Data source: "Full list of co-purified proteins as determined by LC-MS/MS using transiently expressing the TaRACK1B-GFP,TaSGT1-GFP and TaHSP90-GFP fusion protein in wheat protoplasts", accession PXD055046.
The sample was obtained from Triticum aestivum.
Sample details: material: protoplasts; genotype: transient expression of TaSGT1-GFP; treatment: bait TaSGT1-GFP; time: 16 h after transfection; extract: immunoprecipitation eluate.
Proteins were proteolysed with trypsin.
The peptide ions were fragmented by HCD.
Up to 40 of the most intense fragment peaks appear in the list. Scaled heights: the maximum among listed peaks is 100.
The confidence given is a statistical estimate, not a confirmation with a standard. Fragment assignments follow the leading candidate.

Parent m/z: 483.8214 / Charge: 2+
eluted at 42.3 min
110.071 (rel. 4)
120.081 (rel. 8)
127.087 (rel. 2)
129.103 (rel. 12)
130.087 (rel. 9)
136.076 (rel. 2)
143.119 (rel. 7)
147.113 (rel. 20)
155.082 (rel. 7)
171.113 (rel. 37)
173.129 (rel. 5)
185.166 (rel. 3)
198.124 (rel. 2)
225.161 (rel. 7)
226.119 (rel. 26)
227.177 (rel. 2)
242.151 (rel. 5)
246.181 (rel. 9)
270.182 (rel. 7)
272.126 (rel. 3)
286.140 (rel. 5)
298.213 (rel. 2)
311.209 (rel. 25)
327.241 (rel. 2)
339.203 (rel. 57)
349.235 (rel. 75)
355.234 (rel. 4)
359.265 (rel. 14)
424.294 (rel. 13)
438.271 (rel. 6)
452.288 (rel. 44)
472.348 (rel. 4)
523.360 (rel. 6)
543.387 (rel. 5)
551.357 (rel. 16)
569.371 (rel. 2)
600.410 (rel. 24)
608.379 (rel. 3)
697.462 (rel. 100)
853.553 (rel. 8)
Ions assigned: 147.113: y1 +K, 246.181: y2 +V, 359.265: y3 +I, 472.348: y4 +I, 543.387: y5 +A, 600.410: y6 +G, 697.462: y7 +P, 349.235: y7++, 853.553: y9 +GV, 171.113: b2 +LG, 270.182: b3 +V, 608.379: b7, 129.103: y1-H2O, 130.087: y1-NH3, 143.119: a2, 127.087: internal-PG-CO, 155.082: internal-PG, 226.119: internal-PGA, 227.177: internal-II, 242.151: internal-GAI, 298.213: internal-AII, 339.203: internal-PGAI, 355.234: internal-GAII, 452.288: internal-PGAII, 551.357: internal-PGAIIV
First choice: LGVPGAIIVK
Confidence: firm, 99%
Calculated monoisotopic mass: 965.6274 Da; Error: +0.9 ppm; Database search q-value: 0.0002; Residues whose order the peaks leave open: none